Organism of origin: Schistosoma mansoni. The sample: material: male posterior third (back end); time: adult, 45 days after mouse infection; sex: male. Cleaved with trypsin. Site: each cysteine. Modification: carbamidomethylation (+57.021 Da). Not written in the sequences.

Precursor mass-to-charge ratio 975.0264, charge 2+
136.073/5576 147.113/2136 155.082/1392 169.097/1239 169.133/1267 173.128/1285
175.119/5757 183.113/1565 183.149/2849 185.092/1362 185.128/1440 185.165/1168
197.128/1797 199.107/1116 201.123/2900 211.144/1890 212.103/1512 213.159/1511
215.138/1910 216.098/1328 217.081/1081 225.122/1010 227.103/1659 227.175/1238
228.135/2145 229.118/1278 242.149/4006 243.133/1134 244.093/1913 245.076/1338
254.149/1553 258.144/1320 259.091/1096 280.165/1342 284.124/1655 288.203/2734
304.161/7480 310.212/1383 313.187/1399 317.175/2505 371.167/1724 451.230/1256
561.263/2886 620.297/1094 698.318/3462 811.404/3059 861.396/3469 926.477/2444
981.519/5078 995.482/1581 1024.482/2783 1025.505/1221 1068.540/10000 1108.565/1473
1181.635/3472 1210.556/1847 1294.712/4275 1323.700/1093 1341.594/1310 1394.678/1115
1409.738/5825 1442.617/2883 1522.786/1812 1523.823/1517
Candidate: LQANLDLLSGILHAADER
Reliability: 99%
Modifications: none
Matched intensity: 40%
Cleavages seen: 12 of 17
Annotation: y1 (175.119); y2 (304.161); y5 (561.263); y6 (698.318); y7 (811.404); y9 (981.519); y10 (1068.540); y11 (1181.635); y12 (1294.712); y13 (1409.738); b2 (242.149); b3 (313.187); b2-17 (225.122); int(LSG) (258.144)